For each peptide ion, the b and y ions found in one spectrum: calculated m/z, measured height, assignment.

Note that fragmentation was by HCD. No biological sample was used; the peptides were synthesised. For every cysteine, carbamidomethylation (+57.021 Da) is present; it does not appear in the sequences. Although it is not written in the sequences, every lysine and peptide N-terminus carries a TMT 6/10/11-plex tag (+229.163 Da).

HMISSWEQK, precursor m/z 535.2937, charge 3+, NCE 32
249.638 7 b2^2
252.671 3 y2^2
306.180 10 b3^2
317.192 2 y3^2
349.696 19 b4^2
367.229 28 b1
376.276 74 y1
393.212 11 b5^2
410.232 2 y4^2
486.252 6 b6^2
497.264 2 y6^2
498.270 47 b2
504.334 100 y2
550.773 3 b7^2
611.354 34 b3
633.377 83 y3
698.386 29 b4
785.418 46 b5
819.456 14 y4
906.488 7 y5
971.497 15 b6
993.520 8 y6
1100.540 6 b7

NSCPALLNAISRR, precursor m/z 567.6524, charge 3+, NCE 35
175.119 67 y1
301.690 7 y5^2
344.213 7 b1
358.712 13 y6^2
415.254 13 y7^2
418.252 13 y3
431.245 7 b2
471.796 7 y8^2
531.336 13 y4
555.841 13 y10^2
591.276 93 b3
602.373 13 y5
679.372 13 y12^2
716.416 27 y6
759.366 100 b5
763.919 33 b12^2
829.500 20 y7
872.450 60 b6
985.534 7 b7

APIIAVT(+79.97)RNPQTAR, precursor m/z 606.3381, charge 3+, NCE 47
175.119 77 y1
246.156 10 y2
286.661 4 y5^2
301.207 100 b1
347.204 9 y3
398.260 22 b2
421.733 4 y7^2
475.262 5 y4
511.344 82 b3
572.315 34 y5
624.428 33 b4
686.358 17 y6
695.465 17 b5
794.534 2 b6

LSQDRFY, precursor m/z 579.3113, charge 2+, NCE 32
182.081 20 y1
329.150 19 y2
343.254 28 b1
415.240 83 b5^2
430.286 15 b2
485.251 82 y3
488.774 19 b6^2
558.345 30 b3
600.278 5 y4
673.372 100 b4
728.336 7 y5
815.368 50 y6

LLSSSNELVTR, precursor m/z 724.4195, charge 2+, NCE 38
175.119 85 y1
276.167 16 y2
343.254 100 b1
375.235 12 y3
456.338 59 b2
488.319 53 y4
543.370 22 b3
630.402 16 b4
717.434 23 b5
731.405 7 y6
818.437 11 y7
831.477 38 b6
905.469 21 y8
960.520 89 b7
992.501 51 y9
1073.604 39 b8
1105.585 76 y10
1172.672 11 b9

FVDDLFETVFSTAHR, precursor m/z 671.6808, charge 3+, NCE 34
175.119 14 y1
286.151 3 y5^2
312.178 4 y2
359.685 5 y6^2
377.239 3 b1
383.215 6 y3
459.743 3 y8^2
476.307 5 b2
484.263 20 y4
524.265 2 y9^2
571.295 39 y5
591.334 6 b3
706.361 70 b4
718.363 84 y6
817.432 24 y7
819.445 100 b5
918.479 33 y8
966.513 35 b6
1047.522 18 y9
1095.556 16 b7
1194.590 6 y10
1196.604 7 b8

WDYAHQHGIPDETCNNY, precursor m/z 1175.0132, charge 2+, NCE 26
410.167 3 y3
416.250 9 b1
531.276 39 b2
570.198 7 y4
612.791 4 b8^2
669.333 16 b9^2
671.245 7 y5
694.340 8 b3
765.377 20 b4
775.373 17 b11^2
800.288 7 y6
839.894 16 b12^2
890.418 7 b13^2
902.436 20 b5
970.433 9 b14^2
1012.368 100 y8
1027.455 21 b15^2
1030.494 25 b6
1084.476 37 b16^2
1125.452 4 y9
1167.553 28 b7
1182.473 9 y10
1224.575 12 b8
1319.532 12 y11
1337.659 69 b9
1549.739 5 b11

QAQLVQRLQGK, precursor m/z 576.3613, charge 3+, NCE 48
358.229 75 b1
376.276 21 y1
415.774 2 y5^2
429.266 53 b2
433.297 47 y2
479.803 1 y6^2
527.322 2 b7^2
529.338 22 y7^2
557.324 100 b3
561.356 20 y3
585.880 2 y8^2
670.409 38 b4
674.440 12 y4
685.427 6 y10^2
769.477 14 b5
897.536 6 b6
958.600 1 y6
1057.668 1 y7

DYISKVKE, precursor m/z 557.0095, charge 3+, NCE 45
148.060 1 y1
345.197 100 b1
481.326 2 y4^2
505.318 31 y2
508.260 45 b2
524.842 11 y5^2
533.321 14 b5^2
581.384 5 y6^2
582.855 6 b6^2
604.387 17 y3
621.345 24 b3
662.916 15 y7^2
708.377 11 b4
1048.677 3 y5

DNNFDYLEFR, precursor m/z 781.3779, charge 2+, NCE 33
175.119 31 y1
322.187 76 y2
345.197 23 b1
451.230 4 y3
459.240 6 b2
564.314 3 y4
573.283 10 b3
720.351 6 b4
727.377 80 y5
835.378 100 b5
989.473 5 y7
998.442 28 b6
1103.516 3 y8
1111.526 20 b7
1217.559 15 y9
1240.568 39 b8
1387.637 11 b9